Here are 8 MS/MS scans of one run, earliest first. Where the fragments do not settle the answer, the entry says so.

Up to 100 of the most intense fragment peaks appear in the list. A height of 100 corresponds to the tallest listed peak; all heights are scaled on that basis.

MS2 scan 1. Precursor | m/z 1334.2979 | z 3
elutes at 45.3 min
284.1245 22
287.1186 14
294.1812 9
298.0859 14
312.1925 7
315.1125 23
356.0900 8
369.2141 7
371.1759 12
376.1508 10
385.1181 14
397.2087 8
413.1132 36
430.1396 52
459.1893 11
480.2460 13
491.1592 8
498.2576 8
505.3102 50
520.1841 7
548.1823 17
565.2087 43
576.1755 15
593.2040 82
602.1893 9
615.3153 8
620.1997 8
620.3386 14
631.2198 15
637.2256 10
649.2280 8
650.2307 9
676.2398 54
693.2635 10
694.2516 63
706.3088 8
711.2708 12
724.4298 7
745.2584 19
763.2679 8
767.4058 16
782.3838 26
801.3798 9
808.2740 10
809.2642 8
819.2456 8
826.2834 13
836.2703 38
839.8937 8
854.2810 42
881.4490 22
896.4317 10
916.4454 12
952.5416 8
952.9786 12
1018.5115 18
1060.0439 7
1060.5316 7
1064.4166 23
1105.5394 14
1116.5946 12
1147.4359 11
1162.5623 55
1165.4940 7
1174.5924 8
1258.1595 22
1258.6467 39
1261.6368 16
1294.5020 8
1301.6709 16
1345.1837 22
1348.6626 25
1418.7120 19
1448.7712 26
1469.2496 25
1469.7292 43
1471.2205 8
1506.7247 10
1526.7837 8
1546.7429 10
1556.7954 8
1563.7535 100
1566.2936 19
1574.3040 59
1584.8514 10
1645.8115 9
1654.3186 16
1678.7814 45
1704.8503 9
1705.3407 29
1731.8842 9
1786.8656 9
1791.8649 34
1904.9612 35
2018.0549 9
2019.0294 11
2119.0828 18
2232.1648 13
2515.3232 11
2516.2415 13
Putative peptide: [Carbamidomethyl]-C[Carbamidomethyl]PDYTC[Carbamidomethyl]PITFSSPADITILLDGSASVGSHNFDTTKR
Estimated confidence: 0.65
Fragment matches: [(505.3102, "y4"), (620.3386, "y5"), (767.4058, "y6"), (881.4490, "y7"), (1018.5115, "y8"), (1105.5394, "y9"), (1162.5623, "y10"), (1261.6368, "y11"), (1348.6626, "y12"), (1506.7247, "y14"), (1563.7535, "y15"), (782.3838, "y15 2+"), (1678.7814, "y16"), (839.8937, "y16 2+"), (1791.8649, "y17"), (896.4317, "y17 2+"), (1904.9612, "y18"), (952.9786, "y18 2+"), (2119.0828, "y20"), (1060.0439, "y20 2+"), (2232.1648, "y21"), (1116.5946, "y21 2+"), (1301.6709, "y25 2+"), (1345.1837, "y26 2+"), (1418.7120, "y27 2+"), (1574.3040, "y30 2+"), (1654.3186, "y31 2+"), (1704.8503, "y32 2+"), (315.1125, "b2"), (430.1396, "b3"), (593.2040, "b4"), (694.2516, "b5"), (854.2810, "b6"), (1064.4166, "b8"), (1645.8115, "y31-NH3 2+"), (676.2398, "b5-H2O"), (836.2703, "b6-H2O"), (287.1186, "a2"), (565.2087, "a4"), (826.2834, "a6"), (284.1245, "internal PAD"), (294.1812, "internal PIT-H2O"), (312.1925, "internal PIT"), (371.1759, "internal C[Carbamidomethyl]PI"), (376.1508, "internal PDY"), (397.2087, "internal PADI"), (498.2576, "internal PADIT"), (637.2256, "internal PDYTC[Carbamidomethyl]"), (1705.3407, "y32 2+ iso1")]

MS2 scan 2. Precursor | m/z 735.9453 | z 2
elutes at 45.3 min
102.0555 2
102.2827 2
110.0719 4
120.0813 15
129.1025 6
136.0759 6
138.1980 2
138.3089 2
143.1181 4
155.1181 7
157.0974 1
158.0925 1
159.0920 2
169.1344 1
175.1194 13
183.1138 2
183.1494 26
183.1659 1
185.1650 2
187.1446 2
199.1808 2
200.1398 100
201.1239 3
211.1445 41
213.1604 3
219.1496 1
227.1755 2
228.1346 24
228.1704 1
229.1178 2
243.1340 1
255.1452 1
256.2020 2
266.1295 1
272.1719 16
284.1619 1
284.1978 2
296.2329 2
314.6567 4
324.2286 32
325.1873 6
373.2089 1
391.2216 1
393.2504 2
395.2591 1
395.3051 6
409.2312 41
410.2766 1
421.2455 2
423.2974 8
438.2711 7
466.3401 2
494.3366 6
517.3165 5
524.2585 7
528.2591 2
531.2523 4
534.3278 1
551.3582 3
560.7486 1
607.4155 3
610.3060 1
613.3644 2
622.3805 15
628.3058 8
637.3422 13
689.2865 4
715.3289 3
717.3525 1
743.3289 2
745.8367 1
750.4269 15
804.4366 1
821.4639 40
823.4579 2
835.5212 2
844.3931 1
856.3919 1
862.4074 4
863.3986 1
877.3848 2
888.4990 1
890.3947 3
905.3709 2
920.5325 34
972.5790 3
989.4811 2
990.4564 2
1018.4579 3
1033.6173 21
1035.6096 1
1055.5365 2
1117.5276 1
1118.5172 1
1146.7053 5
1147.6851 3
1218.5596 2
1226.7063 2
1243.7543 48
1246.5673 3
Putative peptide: [Carbamidomethyl]-GLPLLVALLDHPR
Estimated confidence: 0.60
Fragment matches: [(175.1194, "y1"), (272.1719, "y2"), (409.2312, "y3"), (524.2585, "y4"), (637.3422, "y5"), (750.4269, "y6"), (821.4639, "y7"), (920.5325, "y8"), (1033.6173, "y9"), (517.3165, "y9 2+"), (1146.7053, "y10"), (1243.7543, "y11"), (622.3805, "y11 2+"), (228.1346, "b2"), (325.1873, "b3"), (438.2711, "b4"), (551.3582, "b5"), (158.0925, "y1-NH3"), (255.1452, "y2-NH3"), (391.2216, "y3-H2O"), (804.4366, "y7-NH3"), (200.1398, "a2"), (410.2766, "a4"), (183.1494, "internal LP-CO"), (185.1650, "internal LV-CO"), (199.1808, "internal LL-CO"), (201.1239, "internal LD-CO"), (211.1445, "internal LP"), (213.1604, "internal LV"), (227.1755, "internal LL"), (229.1178, "internal LD"), (284.1978, "internal LVA"), (324.2286, "internal LPL"), (423.2974, "internal PLLV"), (494.3366, "internal PLLVA"), (607.4155, "internal PLLVAL"), (110.0719, "imm(H)")]

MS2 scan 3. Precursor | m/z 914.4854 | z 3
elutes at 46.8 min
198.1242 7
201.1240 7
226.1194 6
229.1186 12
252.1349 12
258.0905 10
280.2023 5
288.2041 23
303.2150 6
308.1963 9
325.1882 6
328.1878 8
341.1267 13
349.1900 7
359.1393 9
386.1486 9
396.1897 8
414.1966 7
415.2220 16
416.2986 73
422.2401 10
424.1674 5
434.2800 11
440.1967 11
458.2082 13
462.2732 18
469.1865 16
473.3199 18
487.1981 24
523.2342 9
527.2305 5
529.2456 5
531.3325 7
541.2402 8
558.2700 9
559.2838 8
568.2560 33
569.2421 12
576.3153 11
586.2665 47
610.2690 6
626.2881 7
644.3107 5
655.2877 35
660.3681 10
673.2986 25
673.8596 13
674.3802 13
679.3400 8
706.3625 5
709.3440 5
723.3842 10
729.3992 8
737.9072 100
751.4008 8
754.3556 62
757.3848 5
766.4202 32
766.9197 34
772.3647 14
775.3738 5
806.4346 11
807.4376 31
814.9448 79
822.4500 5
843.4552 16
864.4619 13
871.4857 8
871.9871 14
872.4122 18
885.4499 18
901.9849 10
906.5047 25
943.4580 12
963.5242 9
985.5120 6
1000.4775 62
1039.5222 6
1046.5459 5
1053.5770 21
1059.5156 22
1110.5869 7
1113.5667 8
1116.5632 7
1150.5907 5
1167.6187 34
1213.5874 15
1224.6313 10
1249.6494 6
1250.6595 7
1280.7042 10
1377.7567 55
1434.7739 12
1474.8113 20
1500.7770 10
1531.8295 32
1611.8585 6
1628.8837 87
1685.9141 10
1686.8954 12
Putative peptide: [Carbamidomethyl]-APC[Carbamidomethyl]TVSVLDIPGPPINFVFEDIRK
Estimated confidence: 0.75
Fragment matches: [(303.2150, "y2"), (416.2986, "y3"), (660.3681, "y5"), (807.4376, "y6"), (906.5047, "y7"), (1053.5770, "y8"), (1167.6187, "y9"), (1280.7042, "y10"), (1377.7567, "y11"), (1474.8113, "y12"), (737.9072, "y12 2+"), (1531.8295, "y13"), (766.4202, "y13 2+"), (1628.8837, "y14"), (814.9448, "y14 2+"), (871.4857, "y15 2+"), (226.1194, "b2"), (386.1486, "b3"), (487.1981, "b4"), (586.2665, "b5"), (673.2986, "b6"), (772.3647, "b7"), (885.4499, "b8"), (1000.4775, "b9"), (1113.5667, "b10"), (1150.5907, "y9-NH3"), (729.3992, "y12-NH3 2+"), (1611.8585, "y14-NH3"), (806.4346, "y14-NH3 2+"), (469.1865, "b4-H2O"), (568.2560, "b5-H2O"), (655.2877, "b6-H2O"), (754.3556, "b7-H2O"), (198.1242, "a2"), (558.2700, "a5"), (201.1240, "internal TV"), (229.1186, "internal LD"), (252.1349, "internal PGP"), (258.0905, "internal PC[Carbamidomethyl]"), (308.1963, "internal PPI"), (325.1882, "internal PIN"), (328.1878, "internal VLD"), (341.1267, "internal PC[Carbamidomethyl]T-H2O"), (349.1900, "internal PGPP"), (359.1393, "internal PC[Carbamidomethyl]T"), (415.2220, "internal SVLD"), (422.2401, "internal PPIN"), (458.2082, "internal PC[Carbamidomethyl]TV"), (462.2732, "internal PGPPI"), (576.3153, "internal PGPPIN"), (644.3107, "internal PC[Carbamidomethyl]TVSV"), (766.9197, "y13 2+ iso1"), (871.9871, "y15 2+ iso1")]

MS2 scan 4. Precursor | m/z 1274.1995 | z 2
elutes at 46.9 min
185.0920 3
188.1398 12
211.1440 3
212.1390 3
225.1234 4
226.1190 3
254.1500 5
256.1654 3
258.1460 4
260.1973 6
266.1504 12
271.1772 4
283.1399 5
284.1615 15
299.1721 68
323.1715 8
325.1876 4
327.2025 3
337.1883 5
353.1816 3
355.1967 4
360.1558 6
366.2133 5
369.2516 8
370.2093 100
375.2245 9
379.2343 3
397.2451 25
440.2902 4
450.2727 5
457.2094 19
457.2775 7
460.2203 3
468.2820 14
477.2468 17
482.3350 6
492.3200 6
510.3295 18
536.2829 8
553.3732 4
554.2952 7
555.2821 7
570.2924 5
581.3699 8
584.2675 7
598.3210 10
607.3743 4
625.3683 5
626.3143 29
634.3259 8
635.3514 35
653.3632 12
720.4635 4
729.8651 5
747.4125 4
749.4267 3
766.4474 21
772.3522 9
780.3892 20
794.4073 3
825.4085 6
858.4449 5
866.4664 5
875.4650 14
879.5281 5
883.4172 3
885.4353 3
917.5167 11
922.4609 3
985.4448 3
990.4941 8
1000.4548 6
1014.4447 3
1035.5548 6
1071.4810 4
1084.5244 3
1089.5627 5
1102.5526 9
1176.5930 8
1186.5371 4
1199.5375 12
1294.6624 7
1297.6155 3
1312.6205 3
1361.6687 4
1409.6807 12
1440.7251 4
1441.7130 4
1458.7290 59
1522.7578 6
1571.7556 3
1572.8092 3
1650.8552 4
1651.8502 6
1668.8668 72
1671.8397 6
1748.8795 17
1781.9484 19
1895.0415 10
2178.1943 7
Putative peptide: [Carbamidomethyl]-IQAPSVILPLPGQSVDQLC[Carbamidomethyl]VDLK
Estimated confidence: 0.75
Fragment matches: [(260.1973, "y2"), (375.2245, "y3"), (634.3259, "y5"), (747.4125, "y6"), (875.4650, "y7"), (990.4941, "y8"), (1089.5627, "y9"), (1176.5930, "y10"), (1361.6687, "y12"), (1458.7290, "y13"), (729.8651, "y13 2+"), (1668.8668, "y15"), (1781.9484, "y16"), (1895.0415, "y17"), (2178.1943, "y20"), (299.1721, "b2"), (370.2093, "b3"), (554.2952, "b5"), (653.3632, "b6"), (766.4474, "b7"), (879.5281, "b8"), (858.4449, "y7-NH3"), (1440.7251, "y13-H2O"), (1441.7130, "y13-NH3"), (1650.8552, "y15-H2O"), (1651.8502, "y15-NH3"), (353.1816, "b3-NH3"), (536.2829, "b5-H2O"), (635.3514, "b6-H2O"), (749.4267, "b7-NH3"), (271.1772, "a2"), (625.3683, "a6"), (185.0920, "internal PS"), (211.1440, "internal LP"), (266.1504, "internal PSV-H2O"), (283.1399, "internal PGQ"), (284.1615, "internal PSV"), (355.1967, "internal APSV"), (397.2451, "internal PSVI"), (510.3295, "internal PSVIL"), (584.2675, "internal PGQSVD")]

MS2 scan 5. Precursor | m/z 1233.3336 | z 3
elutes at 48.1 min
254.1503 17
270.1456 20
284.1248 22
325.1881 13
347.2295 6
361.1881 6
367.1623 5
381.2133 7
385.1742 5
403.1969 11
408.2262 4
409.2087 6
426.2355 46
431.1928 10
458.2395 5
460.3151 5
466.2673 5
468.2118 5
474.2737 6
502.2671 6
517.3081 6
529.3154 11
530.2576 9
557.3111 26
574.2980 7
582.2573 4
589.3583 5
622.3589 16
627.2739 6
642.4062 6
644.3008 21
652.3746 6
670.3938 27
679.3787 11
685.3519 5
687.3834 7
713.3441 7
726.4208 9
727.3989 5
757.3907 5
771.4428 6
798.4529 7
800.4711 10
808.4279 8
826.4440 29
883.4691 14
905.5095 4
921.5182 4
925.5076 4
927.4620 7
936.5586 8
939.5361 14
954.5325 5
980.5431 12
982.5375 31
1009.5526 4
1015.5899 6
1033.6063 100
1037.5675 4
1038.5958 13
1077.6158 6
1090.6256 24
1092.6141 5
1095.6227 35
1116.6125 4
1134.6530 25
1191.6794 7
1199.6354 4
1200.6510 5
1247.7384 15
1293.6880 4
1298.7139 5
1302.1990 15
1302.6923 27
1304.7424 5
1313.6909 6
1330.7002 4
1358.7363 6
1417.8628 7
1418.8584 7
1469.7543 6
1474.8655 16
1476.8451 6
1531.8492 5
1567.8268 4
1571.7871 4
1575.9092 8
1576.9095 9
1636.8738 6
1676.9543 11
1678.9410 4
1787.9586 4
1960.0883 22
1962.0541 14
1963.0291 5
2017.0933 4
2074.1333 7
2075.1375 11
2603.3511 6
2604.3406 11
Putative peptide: [Carbamidomethyl]-VPATPVGFGVIPEGFVNPGETTGGLLTPPLHEILSK
Estimated confidence: 0.75
Fragment matches: [(347.2295, "y3"), (460.3151, "y4"), (589.3583, "y5"), (726.4208, "y6"), (936.5586, "y8"), (1033.6063, "y9"), (517.3081, "y9 2+"), (1134.6530, "y10"), (1247.7384, "y11"), (1417.8628, "y13"), (1474.8655, "y14"), (1575.9092, "y15"), (1676.9543, "y16"), (1960.0883, "y19"), (980.5431, "y19 2+"), (2074.1333, "y20"), (1037.5675, "y20 2+"), (2603.3511, "y25"), (1302.1990, "y25 2+"), (1358.7363, "y26 2+"), (1636.8738, "y32 2+"), (254.1503, "b2"), (325.1881, "b3"), (426.2355, "b4"), (622.3589, "b6"), (679.3787, "b7"), (826.4440, "b8"), (883.4691, "b9"), (982.5375, "b10"), (1095.6227, "b11"), (1015.5899, "y9-H2O"), (1293.6880, "y25-NH3 2+"), (408.2262, "b4-H2O"), (808.4279, "b8-H2O"), (1077.6158, "b11-H2O"), (798.4529, "a8"), (270.1456, "internal PAT"), (284.1248, "internal PEG"), (361.1881, "internal FVN"), (385.1742, "internal PGET"), (431.1928, "internal PEGF"), (458.2395, "internal FVNP"), (466.2673, "internal PATPV"), (557.3111, "internal PVGFGV"), (574.2980, "internal PPLHE"), (644.3008, "internal PEGFVN"), (687.3834, "internal PPLHEI"), (1302.6923, "y25 2+ iso1"), (1418.8584, "y13 iso1"), (1576.9095, "y15 iso1"), (2075.1375, "y20 iso1"), (2604.3406, "y25 iso1")]

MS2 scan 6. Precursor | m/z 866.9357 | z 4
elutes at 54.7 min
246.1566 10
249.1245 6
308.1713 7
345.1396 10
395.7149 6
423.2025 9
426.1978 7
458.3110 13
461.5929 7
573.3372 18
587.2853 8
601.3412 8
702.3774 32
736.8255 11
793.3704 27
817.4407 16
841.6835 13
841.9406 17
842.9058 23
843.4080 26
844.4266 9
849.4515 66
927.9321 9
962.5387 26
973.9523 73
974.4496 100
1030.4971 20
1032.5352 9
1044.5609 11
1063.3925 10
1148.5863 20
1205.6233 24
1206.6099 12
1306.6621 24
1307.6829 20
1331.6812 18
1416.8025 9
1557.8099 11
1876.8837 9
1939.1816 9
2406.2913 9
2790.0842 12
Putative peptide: LH[Carbamidomethyl]DSISEEGFHYLVFDLVTGGELFEDIVAR
Estimated confidence: 0.45
Other possibilities: [Carbamidomethyl]-LHDSISEEGFHYLVFDLVTGGELFEDIVAR (confidence 0.25)
The doubt is over which residue is modified.
Fragment matches, assuming the first: [(246.1566, "y2"), (458.3110, "y4"), (573.3372, "y5"), (702.3774, "y6"), (849.4515, "y7"), (962.5387, "y8"), (1148.5863, "y10"), (1205.6233, "y11"), (1306.6621, "y12"), (817.4407, "y15 2+"), (308.1713, "b2"), (423.2025, "b3"), (736.8255, "b12 2+"), (793.3704, "b13 2+"), (842.9058, "b14 2+"), (973.9523, "b16 2+"), (1030.4971, "b17 2+"), (345.1396, "internal TGGE"), (843.4080, "b14 2+ iso1"), (974.4496, "b16 2+ iso1")]

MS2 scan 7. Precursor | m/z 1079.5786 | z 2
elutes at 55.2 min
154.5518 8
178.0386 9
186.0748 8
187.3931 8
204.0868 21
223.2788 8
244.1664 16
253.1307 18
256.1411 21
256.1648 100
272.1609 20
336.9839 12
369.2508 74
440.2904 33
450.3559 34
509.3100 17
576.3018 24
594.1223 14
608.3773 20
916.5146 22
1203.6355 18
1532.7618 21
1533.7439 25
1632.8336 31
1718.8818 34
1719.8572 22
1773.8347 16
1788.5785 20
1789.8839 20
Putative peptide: [Carbamyl]-VLLASVEEATWNLLDKGEK
Estimated confidence: 0.40
Fragment matches: [(576.3018, "y5"), (916.5146, "y8"), (1203.6355, "y10"), (1532.7618, "y13"), (1718.8818, "y15"), (1789.8839, "y16"), (256.1648, "b2"), (369.2508, "b3"), (440.2904, "b4"), (509.3100, "b5-H2O"), (608.3773, "b6-H2O"), (272.1609, "internal LAS")]

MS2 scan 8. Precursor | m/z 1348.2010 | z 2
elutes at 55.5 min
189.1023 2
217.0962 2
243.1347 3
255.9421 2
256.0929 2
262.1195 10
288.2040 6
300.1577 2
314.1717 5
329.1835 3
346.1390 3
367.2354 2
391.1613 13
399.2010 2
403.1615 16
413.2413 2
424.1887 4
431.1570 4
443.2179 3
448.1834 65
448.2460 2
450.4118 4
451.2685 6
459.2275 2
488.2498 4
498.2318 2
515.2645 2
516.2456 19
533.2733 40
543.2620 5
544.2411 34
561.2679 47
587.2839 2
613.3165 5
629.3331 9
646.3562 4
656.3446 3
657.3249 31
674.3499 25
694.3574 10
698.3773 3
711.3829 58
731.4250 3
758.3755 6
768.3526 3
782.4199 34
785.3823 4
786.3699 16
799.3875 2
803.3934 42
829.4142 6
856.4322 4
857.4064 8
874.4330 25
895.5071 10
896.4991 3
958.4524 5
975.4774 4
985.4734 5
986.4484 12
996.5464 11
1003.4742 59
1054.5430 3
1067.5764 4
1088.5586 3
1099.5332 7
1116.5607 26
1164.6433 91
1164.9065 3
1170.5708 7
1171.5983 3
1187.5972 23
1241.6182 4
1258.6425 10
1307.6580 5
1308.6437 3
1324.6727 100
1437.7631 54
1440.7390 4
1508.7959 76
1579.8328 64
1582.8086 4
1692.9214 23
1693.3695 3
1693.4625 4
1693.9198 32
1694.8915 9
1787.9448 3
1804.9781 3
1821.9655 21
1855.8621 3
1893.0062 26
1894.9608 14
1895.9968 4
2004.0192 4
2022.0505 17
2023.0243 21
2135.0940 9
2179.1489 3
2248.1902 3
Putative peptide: [Carbamidomethyl]-FGEGLLEAELAALC[Carbamidomethyl]PATLAPYYLR
Estimated confidence: 0.40
Fragment matches: [(288.2040, "y2"), (451.2685, "y3"), (711.3829, "y5"), (782.4199, "y6"), (895.5071, "y7"), (996.5464, "y8"), (1164.6433, "y10"), (1324.6727, "y11"), (1437.7631, "y12"), (1508.7959, "y13"), (1579.8328, "y14"), (1692.9214, "y15"), (1821.9655, "y16"), (1893.0062, "y17"), (2022.0505, "y18"), (2248.1902, "y20"), (262.1195, "b2"), (391.1613, "b3"), (448.1834, "b4"), (561.2679, "b5"), (674.3499, "b6"), (803.3934, "b7"), (874.4330, "b8"), (1003.4742, "b9"), (1116.5607, "b10"), (1187.5972, "b11"), (1258.6425, "b12"), (694.3574, "y5-NH3"), (1307.6580, "y11-NH3"), (2004.0192, "y18-H2O"), (543.2620, "b5-H2O"), (656.3446, "b6-H2O"), (785.3823, "b7-H2O"), (985.4734, "b9-H2O"), (533.2733, "a5"), (646.3562, "a6"), (975.4774, "a9"), (1088.5586, "a10"), (243.1347, "internal LE"), (300.1577, "internal EGL"), (314.1717, "internal LEA"), (413.2413, "internal EGLL"), (424.1887, "internal PYY"), (443.2179, "internal LEAE"), (1693.9198, "y15 iso1")]

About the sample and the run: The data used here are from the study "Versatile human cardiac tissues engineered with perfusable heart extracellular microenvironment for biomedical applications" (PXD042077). The analysed material came from Sus scrofa domesticus. Porcine hearts decellularized and processed to ECM hydrogel; bottom-up proteomics digestion; LC-MS/MS on Q Exactive HF. Conditions of this sample: material: decellularized heart extracellular matrix hydrogel. enzyme=trypsin. Fragmentation by HCD; spectra measured on Q Exactive HF.